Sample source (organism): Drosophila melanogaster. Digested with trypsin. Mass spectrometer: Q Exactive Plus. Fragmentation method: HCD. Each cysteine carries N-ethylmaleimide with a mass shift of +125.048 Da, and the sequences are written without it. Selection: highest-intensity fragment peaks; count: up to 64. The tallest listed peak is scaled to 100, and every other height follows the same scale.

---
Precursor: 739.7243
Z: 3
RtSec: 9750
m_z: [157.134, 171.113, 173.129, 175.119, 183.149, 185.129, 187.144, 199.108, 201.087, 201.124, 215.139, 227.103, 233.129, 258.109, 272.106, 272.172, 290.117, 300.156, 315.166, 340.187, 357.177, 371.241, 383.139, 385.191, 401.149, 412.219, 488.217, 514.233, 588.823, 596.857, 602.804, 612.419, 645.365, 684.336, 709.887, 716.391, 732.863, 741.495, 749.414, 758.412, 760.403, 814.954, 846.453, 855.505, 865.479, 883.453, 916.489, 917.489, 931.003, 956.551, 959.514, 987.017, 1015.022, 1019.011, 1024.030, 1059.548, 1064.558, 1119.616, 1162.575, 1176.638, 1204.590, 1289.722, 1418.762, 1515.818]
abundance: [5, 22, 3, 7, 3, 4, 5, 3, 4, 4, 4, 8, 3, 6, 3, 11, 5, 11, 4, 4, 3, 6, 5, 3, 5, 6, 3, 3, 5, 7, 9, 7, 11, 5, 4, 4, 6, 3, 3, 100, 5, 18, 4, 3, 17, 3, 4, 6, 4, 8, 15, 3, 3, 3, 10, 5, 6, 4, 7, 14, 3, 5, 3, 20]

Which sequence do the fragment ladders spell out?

The precursor m/z of 739.7243 at charge 3+ translates to a neutral mass of 2216.151 Da.

y ions: C-terminus first, starting mass water plus a proton (19.018):
y1 175.119: +156.101 = R
y2 272.172: +97.053 = P
y3 371.241: +99.069 = V
y5 612.419: +241.178 = maybe K + L/I; order not shown
y7 855.505: +243.086 = maybe D + Q, or E + N, or G + W; order not shown
y8 956.551: +101.046 = T
y9 1119.616: +163.065 = Y
y10 1176.638: +57.022 = G
y11 1289.722: +113.084 = L/I
y12 1418.762: +129.040 = E
y13 1515.818: +97.056 = P
From: last y ion; to: whole peptide (MH+); difference: 701.34 = a gap (residues unknown)

From the N-terminus, the b series, with one proton (1.007) as its origin:
b2 171.113: +170.106 = maybe A + V, or G + L/I; order not shown
b3 300.156: +129.043 = E
b4 357.177: +57.021 = G
b5 488.217: +131.040 = M

From b 488.217, y 1515.818 and the neutral mass: 214.13 = maybe L/I + T; order not shown

Combined: <gap 170.106>EGM<gap 214.13>PELGYT<gap 243.086><gap 241.178>VPR. These steps give only the mass of each gap. Any L could be I.

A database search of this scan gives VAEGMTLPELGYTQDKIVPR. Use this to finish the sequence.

170.106 = VA (calculated 170.106)
214.13 = TL (calculated 214.132)
243.086 = QD (calculated 243.086)
241.178 = KI (calculated 241.179)
Whole peptide: calculated 2216.151 Da, measured 2216.151.

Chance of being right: 0.99
Matched peaks: 758.412 -> y13^2+, 171.113 -> b2, 1515.818 -> y13, 814.954 -> y14^2+, 865.479 -> y15^2+, 959.514 -> y17^2+, 1176.638 -> y10, 272.172 -> y2, 300.156 -> b3, 645.365 -> y11^2+, 1024.030 -> y18^2+, 956.551 -> y8, 227.103 -> int PE, 175.119 -> y1, 612.419 -> y5, 371.241 -> y3, 258.109 -> int AEG, 290.117 -> int GMT, 1289.722 -> y11, 1059.548 -> y19^2+, 187.144 -> int TL-CO, 684.336 -> b7-H2O, 588.823 -> y10^2+, 1119.616 -> y9, 340.187 -> int LPE, 709.887 -> y12^2+, 215.139 -> int TL, 931.003 -> y16^2+, 201.087 -> int AE, 357.177 -> b4, 1418.762 -> y12, 749.414 -> y13-H2O^2+, 272.106 -> int GMT-H2O, 855.505 -> y7, 199.108 -> int PE-CO, 1015.022 -> y18-H2O^2+, 488.217 -> b5